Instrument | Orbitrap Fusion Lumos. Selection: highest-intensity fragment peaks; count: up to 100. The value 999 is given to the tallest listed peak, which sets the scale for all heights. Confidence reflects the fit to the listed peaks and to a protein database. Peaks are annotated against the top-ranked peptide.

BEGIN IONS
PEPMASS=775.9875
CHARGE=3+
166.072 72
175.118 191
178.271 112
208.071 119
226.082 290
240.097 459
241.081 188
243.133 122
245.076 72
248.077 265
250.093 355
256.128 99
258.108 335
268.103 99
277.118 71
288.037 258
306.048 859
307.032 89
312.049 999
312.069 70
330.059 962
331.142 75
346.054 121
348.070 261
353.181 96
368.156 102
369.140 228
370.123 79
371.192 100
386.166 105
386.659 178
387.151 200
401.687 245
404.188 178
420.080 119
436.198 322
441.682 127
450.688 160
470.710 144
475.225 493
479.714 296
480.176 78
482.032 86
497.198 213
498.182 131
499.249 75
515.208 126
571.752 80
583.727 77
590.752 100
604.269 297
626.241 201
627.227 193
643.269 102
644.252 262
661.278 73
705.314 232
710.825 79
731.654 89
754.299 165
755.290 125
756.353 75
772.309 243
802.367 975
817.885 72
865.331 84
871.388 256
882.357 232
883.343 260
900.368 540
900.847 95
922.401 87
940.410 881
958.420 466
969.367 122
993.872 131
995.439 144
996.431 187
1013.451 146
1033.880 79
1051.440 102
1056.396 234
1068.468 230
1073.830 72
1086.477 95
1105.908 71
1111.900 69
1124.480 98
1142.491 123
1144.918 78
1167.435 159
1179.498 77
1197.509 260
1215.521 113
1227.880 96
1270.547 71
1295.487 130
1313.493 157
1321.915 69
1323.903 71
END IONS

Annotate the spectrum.
175.12 -> y1 +R; 404.19 -> y3 +ND; 475.23 -> y4 +A; 604.27 -> y5 +E; 705.31 -> y6 +T; 802.37 -> y7 +P; 401.69 -> y7(2+); 969.37 -> y8 +S[Phospho]; 1056.40 -> y9 +S; 1313.49 -> y11 +EQ; 258.11 -> b2 +QE; 387.15 -> b3 +E; 515.21 -> b4 +Q; 644.25 -> b5 +E; 772.31 -> b6 +Q; 900.37 -> b7 +Q; 1013.45 -> b8 +I; 1142.49 -> b9 +E; 1270.55 -> b10 +Q; 871.39 -> y8-H3PO4; 436.20 -> y8-H3PO4(2+); 958.42 -> y9-H3PO4; 479.71 -> y9-H3PO4(2+); 1086.48 -> y10-H3PO4; 1167.44 -> y10-NH3; 583.73 -> y10-H2O(2+); 1215.52 -> y11-H3PO4; 1295.49 -> y11-H2O; 240.10 -> b2-H2O; 241.08 -> b2-NH3; 369.14 -> b3-H2O; 370.12 -> b3-NH3; 497.20 -> b4-H2O; 498.18 -> b4-NH3; 626.24 -> b5-H2O; 627.23 -> b5-NH3; 754.30 -> b6-H2O; 755.29 -> b6-NH3; 882.36 -> b7-H2O; 883.34 -> b7-NH3; 995.44 -> b8-H2O; 996.43 -> b8-NH3; 1124.48 -> b9-H2O; 243.13 -> IE internal; 353.18 -> QIE-H2O internal; 368.16 -> QEQ-H2O internal; 371.19 -> QIE internal; 386.17 -> QEQ internal; 499.25 -> EQQI internal

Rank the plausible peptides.
QEEQEQQIEQSS[Phospho]PTEANDR
Reliability: 99%

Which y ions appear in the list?
y1, y3, y4, y5, y6, y7, y8, y9 and y11.

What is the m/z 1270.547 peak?
m/z 1270.547 is labelled b10, which refers to the first 10 residues (QEEQEQQIEQ), charge 1+.

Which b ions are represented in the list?
b2, b3, b4, b5, b6, b7, b8, b9 and b10.

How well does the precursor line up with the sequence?
Against the calculated m/z of 775.9871, the error is +0.5 ppm.